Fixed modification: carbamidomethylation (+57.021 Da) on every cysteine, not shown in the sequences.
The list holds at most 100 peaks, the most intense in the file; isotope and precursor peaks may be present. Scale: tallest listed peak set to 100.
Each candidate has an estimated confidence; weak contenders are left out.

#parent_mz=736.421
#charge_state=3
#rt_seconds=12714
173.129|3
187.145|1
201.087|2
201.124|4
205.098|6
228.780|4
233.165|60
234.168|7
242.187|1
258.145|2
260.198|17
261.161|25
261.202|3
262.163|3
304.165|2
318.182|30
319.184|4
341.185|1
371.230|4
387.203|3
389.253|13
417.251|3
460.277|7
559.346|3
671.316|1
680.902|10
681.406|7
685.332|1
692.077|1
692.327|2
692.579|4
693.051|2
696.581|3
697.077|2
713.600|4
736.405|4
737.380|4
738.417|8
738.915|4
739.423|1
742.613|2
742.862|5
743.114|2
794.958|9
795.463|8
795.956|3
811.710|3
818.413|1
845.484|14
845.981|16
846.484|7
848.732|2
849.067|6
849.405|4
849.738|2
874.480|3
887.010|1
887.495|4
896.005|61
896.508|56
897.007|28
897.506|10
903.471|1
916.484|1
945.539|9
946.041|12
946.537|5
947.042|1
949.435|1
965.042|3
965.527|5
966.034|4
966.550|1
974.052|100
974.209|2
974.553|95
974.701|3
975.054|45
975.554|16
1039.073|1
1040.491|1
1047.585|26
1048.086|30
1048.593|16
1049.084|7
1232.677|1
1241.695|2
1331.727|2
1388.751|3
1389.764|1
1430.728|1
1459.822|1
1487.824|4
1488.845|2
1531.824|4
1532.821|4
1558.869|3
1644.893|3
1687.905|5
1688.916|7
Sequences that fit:
  IFGVTTLDIVRANTFVAELK (0.99)
PTMs: none | Elemental formula: C102H167N25O29 | Theoretical neutral mass: 2206.2362 Da | Share of listed intensity explained: 86% | Bond coverage: 11 of 19 | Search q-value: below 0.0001 | Protein: Malate dehydrogenase, mitochondrial (Mdh2, P08249) | Position in protein: 166-185 | Protein's organism: Mus musculus | Residues the ladder does not order: I9-F15, A17-E18, L19-K20
Fragment assignments:
260.198,y2
460.277,y4
559.346,y5
680.902,y12^2
738.417,y13^2
794.958,y14^2
845.484,y15^2
896.005,y16^2
945.539,y17^2
974.052,y18^2
1047.585,y19^2
261.161,b2
318.182,b3
417.251,b4
242.187,y2-18
371.230,y3-18
887.495,y16-17^2
965.042,y18-18^2
1039.073,y19-17^2
965.527,b18-18^2
233.165,a2
389.253,a4
173.129,VT-28 internal
201.087,AE internal
201.124,VT internal
205.098,FG internal
258.145,GVT internal
304.165,FGV internal
234.168,a2+i
261.202,y2+i
262.163,b2+i
319.184,b3+i
681.406,y12^2+i
738.915,y13^2+i
739.423,y13^2+2i
795.463,y14^2+i
845.981,y15^2+i
846.484,y15^2+2i
896.508,y16^2+i
897.007,y16^2+2i
897.506,y16^2+3i
946.041,y17^2+i
946.537,y17^2+2i
947.042,y17^2+3i
966.034,b18-18^2+i
974.553,y18^2+i
975.054,y18^2+2i
975.554,y18^2+3i
1048.086,y19^2+i
1048.593,y19^2+2i

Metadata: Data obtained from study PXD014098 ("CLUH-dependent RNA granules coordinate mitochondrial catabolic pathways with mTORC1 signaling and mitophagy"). Taxonomy: Mus musculus. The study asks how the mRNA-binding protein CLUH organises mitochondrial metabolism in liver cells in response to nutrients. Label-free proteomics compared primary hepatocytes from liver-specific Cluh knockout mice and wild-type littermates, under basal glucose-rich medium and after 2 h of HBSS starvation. Recorded for this sample: material: primary hepatocytes; genotype: liver-specific Cluh knockout. Enzyme used for proteolysis: trypsin. Peptides were fragmented with HCD and the spectra were recorded on Q Exactive.